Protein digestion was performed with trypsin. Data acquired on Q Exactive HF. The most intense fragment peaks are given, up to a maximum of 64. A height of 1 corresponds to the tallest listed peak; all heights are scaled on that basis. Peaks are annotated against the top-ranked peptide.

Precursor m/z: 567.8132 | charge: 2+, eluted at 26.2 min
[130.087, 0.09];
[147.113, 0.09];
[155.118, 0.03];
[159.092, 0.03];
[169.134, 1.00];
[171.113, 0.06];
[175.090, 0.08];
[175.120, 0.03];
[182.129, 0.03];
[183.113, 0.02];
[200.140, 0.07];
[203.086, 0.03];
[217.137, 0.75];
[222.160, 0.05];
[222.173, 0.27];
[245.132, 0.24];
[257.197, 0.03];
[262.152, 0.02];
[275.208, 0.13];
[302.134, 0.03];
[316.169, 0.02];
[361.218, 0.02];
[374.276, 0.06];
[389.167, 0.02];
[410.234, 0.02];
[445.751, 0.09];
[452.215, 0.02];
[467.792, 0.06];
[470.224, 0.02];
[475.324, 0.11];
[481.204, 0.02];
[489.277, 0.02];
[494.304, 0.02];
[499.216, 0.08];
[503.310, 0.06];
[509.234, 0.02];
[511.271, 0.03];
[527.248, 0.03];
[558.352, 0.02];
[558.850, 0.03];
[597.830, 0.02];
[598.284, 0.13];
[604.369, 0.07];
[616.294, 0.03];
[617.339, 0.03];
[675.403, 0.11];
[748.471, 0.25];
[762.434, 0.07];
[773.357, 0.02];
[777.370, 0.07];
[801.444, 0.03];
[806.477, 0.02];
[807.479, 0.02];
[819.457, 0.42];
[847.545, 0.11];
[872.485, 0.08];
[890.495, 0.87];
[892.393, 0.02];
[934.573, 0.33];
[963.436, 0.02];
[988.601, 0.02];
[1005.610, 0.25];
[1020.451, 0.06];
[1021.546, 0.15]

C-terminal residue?
Lysine, written K.

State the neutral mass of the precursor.
First m/z − 1.00728, then × 2: 1133.612 Da.

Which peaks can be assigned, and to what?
{"147.11": "y1", "275.21": "y2", "374.28": "y3", "475.32": "y4", "604.37": "y5", "675.40": "y6", "762.43": "y7", "819.46": "y8", "410.23": "y8++", "890.50": "y9", "445.75": "y9++", "511.27": "y10++", "245.13": "b2", "316.17": "b3", "130.09": "y1-NH3", "257.20": "y2-H2O", "801.44": "y8-H2O", "872.49": "y9-H2O", "217.14": "a2", "175.09": "int(MA-CO)", "203.09": "int(MA)", "302.13": "int(AET)", "389.17": "int(SAET)"}

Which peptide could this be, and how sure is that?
{"LMAGSAETVKK": "99%"}

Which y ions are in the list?
y1, y2, y3, y4, y5, y6, y7, y8, y9 and y10.

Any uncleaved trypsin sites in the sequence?
Cleavage was missed after K10, for a total of 1.